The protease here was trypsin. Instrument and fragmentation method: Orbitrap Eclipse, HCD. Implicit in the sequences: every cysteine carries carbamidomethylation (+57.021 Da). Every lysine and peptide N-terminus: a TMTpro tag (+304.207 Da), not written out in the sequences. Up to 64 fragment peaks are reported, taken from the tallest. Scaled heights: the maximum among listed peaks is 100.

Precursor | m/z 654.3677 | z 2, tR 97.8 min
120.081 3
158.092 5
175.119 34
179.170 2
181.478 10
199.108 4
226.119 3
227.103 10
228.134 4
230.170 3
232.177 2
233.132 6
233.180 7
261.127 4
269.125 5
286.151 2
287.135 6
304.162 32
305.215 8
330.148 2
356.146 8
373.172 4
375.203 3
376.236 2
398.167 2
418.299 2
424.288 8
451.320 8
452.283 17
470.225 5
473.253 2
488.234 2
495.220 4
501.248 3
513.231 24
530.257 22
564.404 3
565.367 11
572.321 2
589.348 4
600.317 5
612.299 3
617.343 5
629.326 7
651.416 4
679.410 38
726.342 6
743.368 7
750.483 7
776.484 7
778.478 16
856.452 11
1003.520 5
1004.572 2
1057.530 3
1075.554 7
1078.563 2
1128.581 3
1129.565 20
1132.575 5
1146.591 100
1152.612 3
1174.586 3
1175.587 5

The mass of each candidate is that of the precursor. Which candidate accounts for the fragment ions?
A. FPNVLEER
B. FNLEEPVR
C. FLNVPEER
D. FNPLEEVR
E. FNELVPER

FLNVPEER, labeled C.

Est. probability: 99%
Peak assignments: b3 at 679.410, y1 at 175.119, y2 at 304.162, y4-NH3 at 513.231, y4 at 530.257, b1 at 452.283, b4 at 778.478, y7 at 856.452, b2 at 565.367, internal PE at 227.103, a1 at 424.288, tag ion at 305.215, internal PEE at 356.146, y5 at 629.326, a4 at 750.483, y6 at 743.368, y6-NH3 at 726.342, y2-NH3 at 287.135, y1-NH3 at 158.092, internal PE-CO at 199.108, a3 at 651.416, internal LN at 228.134, immonium F at 120.081, y5-NH3 at 612.299, b6 at 1004.572, y2-H2O at 286.151